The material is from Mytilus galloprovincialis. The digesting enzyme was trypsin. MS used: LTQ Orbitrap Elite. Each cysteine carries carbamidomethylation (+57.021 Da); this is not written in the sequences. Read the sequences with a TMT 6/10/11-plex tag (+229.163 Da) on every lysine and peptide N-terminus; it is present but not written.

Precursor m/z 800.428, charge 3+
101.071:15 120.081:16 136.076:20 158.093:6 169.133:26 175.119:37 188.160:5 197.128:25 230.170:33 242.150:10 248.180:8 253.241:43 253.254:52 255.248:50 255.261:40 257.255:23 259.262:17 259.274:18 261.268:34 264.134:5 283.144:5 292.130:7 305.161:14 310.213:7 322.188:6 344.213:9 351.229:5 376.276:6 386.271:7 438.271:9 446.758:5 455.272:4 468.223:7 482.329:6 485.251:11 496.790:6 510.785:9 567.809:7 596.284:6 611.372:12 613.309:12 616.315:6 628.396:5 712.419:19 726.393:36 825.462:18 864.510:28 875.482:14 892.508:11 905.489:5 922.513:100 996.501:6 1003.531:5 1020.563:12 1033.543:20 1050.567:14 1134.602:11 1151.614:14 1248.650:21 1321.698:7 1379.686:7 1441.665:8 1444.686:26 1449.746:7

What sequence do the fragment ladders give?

The precursor, m/z 800.428 with charge state 3+, has neutral mass 2398.262 Da.

Beginning at water plus a proton (19.018), read the y ions from the C-terminus:
y1 175.119: +156.101 = R
y2 322.188: +147.069 = F
y3 485.251: +163.063 = Y
y4 613.309: +128.058 = Q
y5 726.393: +113.084 = L/I
y6 825.462: +99.069 = V
y7 922.513: +97.051 = P
y8 1050.567: +128.054 = Q
y9 1151.614: +101.047 = T
Last y ion to whole peptide (MH+): 1247.66 = a gap (residues unknown)

The b-ion series, read from the N-terminus, with a start of 1.007 (one proton):
b1 386.271: +385.264 = R with the terminal +229.16
b3 628.396: +242.125 = perhaps E + L/I (order unknown)
b5 892.508: +264.112 = perhaps T + Y (order unknown)
b6 1020.563: +128.055 = Q
b7 1134.602: +114.039 = N
b8 1248.650: +114.048 = N

These singly charged ions give only part of the sequence: R[242.125][264.112]QNNTQPVLQYFR. Mass does not tell L from I, so L stands for either.

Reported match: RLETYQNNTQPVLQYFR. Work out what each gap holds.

The gap of 242.125 is LE, calculated 242.127.
The gap of 264.112 is TY, calculated 264.111.
The peptide's calculated mass is 2398.260 Da.

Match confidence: very high, 99%
Peak labels: {"175.119": "y(1)", "322.188": "y(2)", "485.251": "y(3)", "613.309": "y(4)", "726.393": "y(5)", "825.462": "y(6)", "922.513": "y(7)", "1050.567": "y(8)", "1151.614": "y(9)", "386.271": "b(1)", "628.396": "b(3)", "892.508": "b(5)", "446.758": "b(5) 2+", "1020.563": "b(6)", "510.785": "b(6) 2+", "1134.602": "b(7)", "567.809": "b(7) 2+", "1248.650": "b(8)", "158.093": "y(1)-NH3", "305.161": "y(2)-NH3", "468.223": "y(3)-NH3", "596.284": "y(4)-NH3", "905.489": "y(7)-NH3", "1033.543": "y(8)-NH3", "482.329": "b(2)-NH3", "611.372": "b(3)-NH3", "712.419": "b(4)-NH3", "875.482": "b(5)-NH3", "1003.531": "b(6)-NH3", "616.315": "b(8)-NH3 2+", "864.510": "a(5)", "169.133": "internal PV-CO", "197.128": "internal PV", "242.150": "internal LQ", "264.134": "internal YQ-CO", "292.130": "internal YQ", "310.213": "internal PVL", "438.271": "internal QPVL", "101.071": "immonium Q", "120.081": "immonium F", "136.076": "immonium Y", "230.170": "tag ion"}